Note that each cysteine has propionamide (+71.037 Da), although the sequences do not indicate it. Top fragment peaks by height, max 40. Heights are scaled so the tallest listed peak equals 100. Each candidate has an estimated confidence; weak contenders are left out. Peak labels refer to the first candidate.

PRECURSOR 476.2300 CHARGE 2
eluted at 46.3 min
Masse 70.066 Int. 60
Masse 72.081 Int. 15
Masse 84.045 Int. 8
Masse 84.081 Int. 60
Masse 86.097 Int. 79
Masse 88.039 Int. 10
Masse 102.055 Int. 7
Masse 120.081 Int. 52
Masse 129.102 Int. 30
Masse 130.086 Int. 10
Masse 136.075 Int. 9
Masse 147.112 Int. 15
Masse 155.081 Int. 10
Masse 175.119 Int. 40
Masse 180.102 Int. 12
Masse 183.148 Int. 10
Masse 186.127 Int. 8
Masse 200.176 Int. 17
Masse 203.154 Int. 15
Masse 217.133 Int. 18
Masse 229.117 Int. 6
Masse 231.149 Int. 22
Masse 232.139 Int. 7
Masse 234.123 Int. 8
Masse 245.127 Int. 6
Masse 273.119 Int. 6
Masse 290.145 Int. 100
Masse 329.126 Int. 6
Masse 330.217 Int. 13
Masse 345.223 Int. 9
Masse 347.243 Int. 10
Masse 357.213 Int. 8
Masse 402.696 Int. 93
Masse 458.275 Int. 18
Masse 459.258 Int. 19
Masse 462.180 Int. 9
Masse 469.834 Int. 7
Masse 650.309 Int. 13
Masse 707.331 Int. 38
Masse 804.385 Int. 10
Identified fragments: y1 175.119, y2 232.139, y3 345.223, y5 650.309, y6 707.331, y7 804.385, y7++ 402.696, b2 245.127, a2 217.133, int. PG 155.081, int. PGC 329.126, imm P 70.066, imm L/I 86.097, imm F 120.081
Best hit: FPGCMLGR
Confidence: 0.99
Not ruled out: none
Chemical formula: C41H66N12O10S2
Calculated mass: 950.4466 Da
Share of listed intensity explained: 49%
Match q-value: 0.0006
From protein: Phosphoenolpyruvate carboxykinase [GTP], mitochondrial (PCK2, F1MDS3)
Organism: Bos taurus
Observed mass: 950.445 Da

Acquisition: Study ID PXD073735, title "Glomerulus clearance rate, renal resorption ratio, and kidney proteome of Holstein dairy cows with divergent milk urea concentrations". Organism: Bos taurus. Digestion: trypsin. Instrument of acquisition: Q Exactive HF.